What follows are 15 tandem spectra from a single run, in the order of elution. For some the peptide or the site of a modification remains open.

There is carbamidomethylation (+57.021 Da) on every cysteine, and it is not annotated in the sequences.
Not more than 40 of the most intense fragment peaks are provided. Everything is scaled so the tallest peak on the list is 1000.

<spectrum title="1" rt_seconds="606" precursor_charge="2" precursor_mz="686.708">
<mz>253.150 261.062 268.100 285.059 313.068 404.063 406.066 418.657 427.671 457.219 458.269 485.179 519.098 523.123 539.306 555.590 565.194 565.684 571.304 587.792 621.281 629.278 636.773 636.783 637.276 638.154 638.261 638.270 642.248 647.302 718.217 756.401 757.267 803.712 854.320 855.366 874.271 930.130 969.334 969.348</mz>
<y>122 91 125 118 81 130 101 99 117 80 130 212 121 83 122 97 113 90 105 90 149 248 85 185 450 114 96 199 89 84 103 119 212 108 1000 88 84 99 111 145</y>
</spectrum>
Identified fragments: 642.248 [y4] | 757.267 [y5] | 854.320 [y6] | 427.671 [y6++] | 969.348 [y7] | 485.179 [y7++] | 565.194 [y8++] | 404.063 [b2] | 519.098 [b3] | 418.657 [y6-H2O++]
Candidates, best first:
1) Y[Phospho]CDPDSY[Phospho]HR	99%
PTMs: phosphorylation on Y1 and phosphorylation on Y7
Theoretical neutral mass: 1371.3992 Da
Intensity explained: 37%
Bond coverage: 5 of 8

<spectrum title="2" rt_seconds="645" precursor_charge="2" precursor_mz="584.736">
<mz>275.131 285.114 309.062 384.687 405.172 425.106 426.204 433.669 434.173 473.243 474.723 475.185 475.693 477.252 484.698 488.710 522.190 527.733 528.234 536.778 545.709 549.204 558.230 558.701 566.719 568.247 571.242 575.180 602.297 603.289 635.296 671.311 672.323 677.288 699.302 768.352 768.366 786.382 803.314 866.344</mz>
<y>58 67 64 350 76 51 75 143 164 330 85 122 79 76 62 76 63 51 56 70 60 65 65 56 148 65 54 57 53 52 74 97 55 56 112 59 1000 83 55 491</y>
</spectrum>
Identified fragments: 473.243 [y5] | 602.297 [y6] | 866.344 [y8] | 433.669 [y8++] | 671.311 [y7-H3PO4] | 768.366 [y8-H3PO4] | 384.687 [y8-H3PO4++] | 475.185 [y9-H2O++] | 475.693 [y9-NH3++] | 285.114 [b3-H2O] | 275.131 [a3]
Candidates, best first:
1) NSTPS[Phospho]EPGSGR	90%
PTMs: phosphorylation on S5
Theoretical neutral mass: 1167.4557 Da
Intensity explained: 57%
Bond coverage: 3 of 10

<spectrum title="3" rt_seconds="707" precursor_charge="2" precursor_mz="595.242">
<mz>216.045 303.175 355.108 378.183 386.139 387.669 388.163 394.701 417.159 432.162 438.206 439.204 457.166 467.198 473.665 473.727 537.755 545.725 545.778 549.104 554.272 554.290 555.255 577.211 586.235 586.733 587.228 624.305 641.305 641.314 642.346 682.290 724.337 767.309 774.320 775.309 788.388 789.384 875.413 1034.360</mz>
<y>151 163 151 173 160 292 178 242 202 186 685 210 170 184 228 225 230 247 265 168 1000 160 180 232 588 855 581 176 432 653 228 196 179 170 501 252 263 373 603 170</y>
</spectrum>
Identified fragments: 303.175 [y2] | 554.272 [y4] | 641.314 [y5] | 788.388 [y6] | 394.701 [y6++] | 875.413 [y7] | 438.206 [y7++] | 473.727 [y8++] | 216.045 [a1] | 586.235 [p-H2O++] | 586.733 [p-NH3++] | 467.198 [internal SNHQ]
Candidates, best first:
1) Y[Phospho]ASFSNHQR	99%
PTMs: phosphorylation on Y1
Theoretical neutral mass: 1188.4713 Da
Intensity explained: 46%
Bond coverage: 6 of 8

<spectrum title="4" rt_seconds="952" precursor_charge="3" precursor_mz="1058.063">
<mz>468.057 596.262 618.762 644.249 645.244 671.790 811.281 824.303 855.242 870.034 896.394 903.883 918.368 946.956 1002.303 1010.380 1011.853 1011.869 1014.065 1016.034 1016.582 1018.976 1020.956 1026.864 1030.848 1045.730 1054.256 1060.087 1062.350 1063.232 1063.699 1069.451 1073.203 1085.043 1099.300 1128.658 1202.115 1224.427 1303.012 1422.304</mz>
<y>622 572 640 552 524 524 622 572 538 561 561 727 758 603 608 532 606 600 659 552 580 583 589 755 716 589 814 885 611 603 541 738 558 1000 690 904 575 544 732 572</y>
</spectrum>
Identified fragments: no ion series assigned
Candidates, best first: unidentified

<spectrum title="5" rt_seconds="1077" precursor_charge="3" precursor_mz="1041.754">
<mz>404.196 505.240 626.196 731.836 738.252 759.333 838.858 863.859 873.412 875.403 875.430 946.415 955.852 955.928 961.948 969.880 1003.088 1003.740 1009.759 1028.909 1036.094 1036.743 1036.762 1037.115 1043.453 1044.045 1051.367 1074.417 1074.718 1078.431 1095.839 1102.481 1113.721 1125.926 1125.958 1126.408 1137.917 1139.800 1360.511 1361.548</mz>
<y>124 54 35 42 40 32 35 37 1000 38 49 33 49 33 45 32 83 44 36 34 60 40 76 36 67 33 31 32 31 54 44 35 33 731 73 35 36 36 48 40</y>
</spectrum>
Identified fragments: 404.196 [y3] | 505.240 [y4] | 1360.511 [b28++]
Candidates, best first:
1) HSSNSSSGPVSSSSATQSSSSDVDS[Phospho]DATPCK	10%
2) HSSNSSSGPVSSSSATQSSSS[Phospho]DVDSDATPCK	5%
3) HSSNSSSGPVSSSSATQSS[Phospho]SSDVDSDATPCK	5%
4) HSSNSSSGPVSSSSATQS[Phospho]SSSDVDSDATPCK	5%
These differ only in where the modification sits.

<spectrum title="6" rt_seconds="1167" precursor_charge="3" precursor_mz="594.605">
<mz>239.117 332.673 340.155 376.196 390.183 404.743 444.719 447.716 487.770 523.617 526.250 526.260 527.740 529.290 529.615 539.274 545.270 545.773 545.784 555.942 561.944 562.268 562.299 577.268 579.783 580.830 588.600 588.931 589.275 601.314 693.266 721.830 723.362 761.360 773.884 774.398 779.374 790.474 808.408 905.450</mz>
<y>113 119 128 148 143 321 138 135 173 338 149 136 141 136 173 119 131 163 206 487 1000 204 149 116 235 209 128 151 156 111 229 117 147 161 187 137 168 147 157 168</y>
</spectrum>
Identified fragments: 808.408 [y7] | 905.450 [y8] | 545.270 [y10++] | 721.830 [y13++] | 239.117 [b2] | 340.155 [b3] | 526.260 [b5] | 693.266 [b6] | 444.719 [y8-NH3++] | 579.783 [y11-H3PO4++] | 723.362 [y14-H3PO4++] | 773.884 [y15-H3PO4++] | 779.374 [b8-H3PO4] | 390.183 [b8-H3PO4++] | 561.944 [p-H3PO4+++] | 588.600 [p-H2O+++] | 588.931 [p-NH3+++] | 545.773 [y10++ M+1]
Candidates, best first:
1) HTTSVS[Phospho]PSPAGRS[Phospho]PLK	75%
2) HTTSVSPS[Phospho]PAGRS[Phospho]PLK	10%
These differ only in where the modification sits.

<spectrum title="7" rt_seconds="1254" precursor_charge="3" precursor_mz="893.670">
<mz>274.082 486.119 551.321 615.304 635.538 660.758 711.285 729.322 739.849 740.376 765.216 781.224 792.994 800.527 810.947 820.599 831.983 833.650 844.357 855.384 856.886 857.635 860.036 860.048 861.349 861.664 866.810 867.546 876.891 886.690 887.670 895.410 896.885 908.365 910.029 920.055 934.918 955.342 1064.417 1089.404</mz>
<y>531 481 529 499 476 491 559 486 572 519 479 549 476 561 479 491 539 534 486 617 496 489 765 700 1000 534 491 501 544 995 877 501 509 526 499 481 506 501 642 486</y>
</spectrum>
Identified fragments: no ion series assigned
Candidates, best first: not identified

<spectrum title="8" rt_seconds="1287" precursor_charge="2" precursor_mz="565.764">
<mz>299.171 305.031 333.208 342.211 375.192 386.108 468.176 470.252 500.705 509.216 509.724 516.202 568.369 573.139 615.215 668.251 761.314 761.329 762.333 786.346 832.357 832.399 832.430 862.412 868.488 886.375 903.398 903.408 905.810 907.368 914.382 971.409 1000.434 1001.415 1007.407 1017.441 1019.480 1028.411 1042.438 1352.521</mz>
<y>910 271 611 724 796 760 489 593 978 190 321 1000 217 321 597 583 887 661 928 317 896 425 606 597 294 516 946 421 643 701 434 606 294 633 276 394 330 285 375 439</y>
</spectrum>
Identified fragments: 333.208 [y3] | 761.329 [y6] | 832.357 [y7] | 903.398 [y8] | 1017.441 [y9] | 509.216 [y9++] | 299.171 [b3] | 886.375 [y8-NH3] | 500.705 [y9-NH3++]
Candidates, best first:
1) INAANY[Phospho]ASVK	99%
PTMs: phosphorylation on Y6
Theoretical neutral mass: 1129.5169 Da
Intensity explained: 27%
Bond coverage: 5 of 9

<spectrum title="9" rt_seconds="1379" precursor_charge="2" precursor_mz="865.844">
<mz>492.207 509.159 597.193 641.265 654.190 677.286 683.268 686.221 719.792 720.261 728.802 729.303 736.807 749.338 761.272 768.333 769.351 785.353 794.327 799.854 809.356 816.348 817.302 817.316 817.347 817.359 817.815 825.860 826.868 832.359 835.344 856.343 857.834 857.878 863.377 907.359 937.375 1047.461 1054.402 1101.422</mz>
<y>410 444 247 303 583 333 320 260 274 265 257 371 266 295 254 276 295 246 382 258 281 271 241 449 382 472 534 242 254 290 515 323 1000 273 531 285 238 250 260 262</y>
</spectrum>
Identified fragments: 492.207 [y4] | 677.286 [y6] | 937.375 [y8] | 509.159 [b4] | 794.327 [b7] | 1054.402 [b9]
Candidates, best first:
1) HAGY[Phospho]SVVEMNASDDR	80%
2) HAGYS[Phospho]VVEMNASDDR	10%
These differ only in where the modification sits.

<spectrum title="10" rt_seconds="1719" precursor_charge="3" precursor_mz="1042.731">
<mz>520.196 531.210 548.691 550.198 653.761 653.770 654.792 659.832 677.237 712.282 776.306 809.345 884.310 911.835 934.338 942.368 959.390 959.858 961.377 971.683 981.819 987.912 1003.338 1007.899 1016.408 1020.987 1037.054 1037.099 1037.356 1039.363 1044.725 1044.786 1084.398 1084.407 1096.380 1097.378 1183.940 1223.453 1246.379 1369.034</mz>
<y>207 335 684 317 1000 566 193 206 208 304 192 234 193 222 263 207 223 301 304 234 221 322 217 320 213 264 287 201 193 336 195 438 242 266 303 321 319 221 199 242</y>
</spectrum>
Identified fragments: 1039.363 [y7] | 1096.380 [y8] | 548.691 [y8++] | 653.761 [y10++] | 1183.940 [y20++] | 531.210 [b6] | 961.377 [b10] | 1037.054 [p-NH3+++] | 1097.378 [y8 M+1]
Candidates, best first:
1) GDSGVDTQNSEGNADEEDPLGPNCY[Phospho]YDK	30%
2) GDSGVDTQNSEGNADEEDPLGPNCYY[Phospho]DK	30%
These differ only in where the modification sits.

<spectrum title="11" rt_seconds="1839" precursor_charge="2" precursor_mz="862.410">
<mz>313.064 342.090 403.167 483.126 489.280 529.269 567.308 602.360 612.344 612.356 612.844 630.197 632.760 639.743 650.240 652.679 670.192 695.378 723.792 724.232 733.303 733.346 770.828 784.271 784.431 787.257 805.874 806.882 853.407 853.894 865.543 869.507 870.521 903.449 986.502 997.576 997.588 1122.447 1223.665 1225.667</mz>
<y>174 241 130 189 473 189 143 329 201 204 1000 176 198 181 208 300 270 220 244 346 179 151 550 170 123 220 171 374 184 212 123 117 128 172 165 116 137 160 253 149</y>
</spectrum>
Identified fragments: 489.280 [y4] | 602.360 [y5] | 869.507 [y8] | 997.576 [y10] | 1223.665 [y12] | 612.344 [y12++] | 805.874 [y15++] | 1122.447 [b11] | 483.126 [b4-H2O] | 853.407 [p-H2O++] | 853.894 [p-NH3++] | 567.308 [internal PAVLAD]
Candidates, best first:
1) [Acetyl]-AGSY[Phospho]PEGAPAVLADKR	80%
2) [Acetyl]-AGS[Phospho]YPEGAPAVLADKR	10%
These differ only in where the modification sits.

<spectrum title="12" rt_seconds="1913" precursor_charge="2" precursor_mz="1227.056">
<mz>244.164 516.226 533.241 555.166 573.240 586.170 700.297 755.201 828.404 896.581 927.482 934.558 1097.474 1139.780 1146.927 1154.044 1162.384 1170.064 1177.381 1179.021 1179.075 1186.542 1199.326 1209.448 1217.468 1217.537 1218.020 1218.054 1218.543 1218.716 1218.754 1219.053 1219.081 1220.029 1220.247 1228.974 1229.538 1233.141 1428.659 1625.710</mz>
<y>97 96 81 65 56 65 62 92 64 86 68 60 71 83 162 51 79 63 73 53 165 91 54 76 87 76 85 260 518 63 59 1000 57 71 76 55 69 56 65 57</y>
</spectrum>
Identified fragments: 244.164 [y2] | 1625.710 [y17] | 828.404 [b7] | 927.482 [b8] | 1428.659 [y16-H3PO4] | 1154.044 [y23-H2O++] | 1218.054 [p-H2O++] | 1218.543 [p-NH3++] | 1219.053 [p-NH3++ M+1]
Candidates, best first:
1) QKEDVEVVGGSDGEGAIGLSS[Phospho]DPK	30%
2) QKEDVEVVGGSDGEGAIGLS[Phospho]SDPK	20%
3) QKEDVEVVGGS[Phospho]DGEGAIGLSSDPK	10%
These differ only in where the modification sits.

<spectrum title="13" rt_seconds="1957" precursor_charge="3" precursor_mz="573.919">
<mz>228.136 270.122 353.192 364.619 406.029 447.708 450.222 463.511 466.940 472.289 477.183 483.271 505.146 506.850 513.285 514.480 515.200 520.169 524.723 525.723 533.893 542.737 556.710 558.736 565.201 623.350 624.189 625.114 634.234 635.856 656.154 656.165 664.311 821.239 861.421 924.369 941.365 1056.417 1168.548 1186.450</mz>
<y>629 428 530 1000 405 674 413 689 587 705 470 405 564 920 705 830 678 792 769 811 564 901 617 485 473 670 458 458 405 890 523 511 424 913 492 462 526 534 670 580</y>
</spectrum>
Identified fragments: 941.365 [y7] | 1056.417 [y8] | 924.369 [y7-NH3]
Candidates, best first:
1) AHQVVEDGY[Phospho]EFFAK	60%

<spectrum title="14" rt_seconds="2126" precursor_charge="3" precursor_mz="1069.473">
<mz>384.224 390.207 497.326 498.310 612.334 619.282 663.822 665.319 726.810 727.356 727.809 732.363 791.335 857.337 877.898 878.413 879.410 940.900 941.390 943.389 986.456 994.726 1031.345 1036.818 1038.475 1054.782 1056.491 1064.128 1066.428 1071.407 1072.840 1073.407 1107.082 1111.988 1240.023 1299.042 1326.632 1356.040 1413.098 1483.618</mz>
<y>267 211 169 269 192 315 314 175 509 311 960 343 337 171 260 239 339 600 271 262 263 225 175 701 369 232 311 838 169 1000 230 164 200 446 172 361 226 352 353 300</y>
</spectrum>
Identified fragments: 390.207 [y4] | 619.282 [y7] | 732.363 [y8] | 726.810 [y15++] | 791.335 [y16++] | 940.900 [y19++] | 384.224 [b4] | 612.334 [b6] | 727.356 [b7] | 1056.491 [b10] | 1326.632 [b13] | 663.822 [b13++] | 877.898 [b17++] | 1038.475 [b10-H2O] | 1036.818 [p-H3PO4+++]
Candidates, best first:
1) LQAALDDEEAGGRPAMEPGNGS[Phospho]LDLGGDSAGR	90%
PTMs: phosphorylation on S22
Theoretical neutral mass: 3205.3983 Da
Intensity explained: 39%
Bond coverage: 10 of 31

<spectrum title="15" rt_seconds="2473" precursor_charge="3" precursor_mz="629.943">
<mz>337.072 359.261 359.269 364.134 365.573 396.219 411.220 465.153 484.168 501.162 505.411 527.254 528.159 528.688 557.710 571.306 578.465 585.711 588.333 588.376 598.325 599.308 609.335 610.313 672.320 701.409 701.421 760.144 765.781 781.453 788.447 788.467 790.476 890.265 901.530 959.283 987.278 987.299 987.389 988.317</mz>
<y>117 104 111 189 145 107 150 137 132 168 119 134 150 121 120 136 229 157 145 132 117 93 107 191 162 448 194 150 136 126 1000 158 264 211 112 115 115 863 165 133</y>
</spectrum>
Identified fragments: 359.269 [y3] | 588.333 [y5] | 701.421 [y6] | 788.447 [y7] | 901.530 [y8] | 528.159 [b3] | 987.278 [b7] | 571.306 [y5-NH3] | 672.320 [y12-NH3++] | 959.283 [a7]
Candidates, best first:
1) Y[Phospho]FHDDDNLSLNDLVK	90%
PTMs: phosphorylation on Y1
Theoretical neutral mass: 1886.8088 Da
Intensity explained: 29%
Bond coverage: 6 of 14

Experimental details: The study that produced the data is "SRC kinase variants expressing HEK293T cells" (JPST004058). The sample originates from Homo sapiens. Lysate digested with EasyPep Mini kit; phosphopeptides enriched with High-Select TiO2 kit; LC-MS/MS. Sample details: strain: HEK293T; material: cell lysate; extract: TiO2 phosphopeptide enrichment. Protein cleavage by trypsin.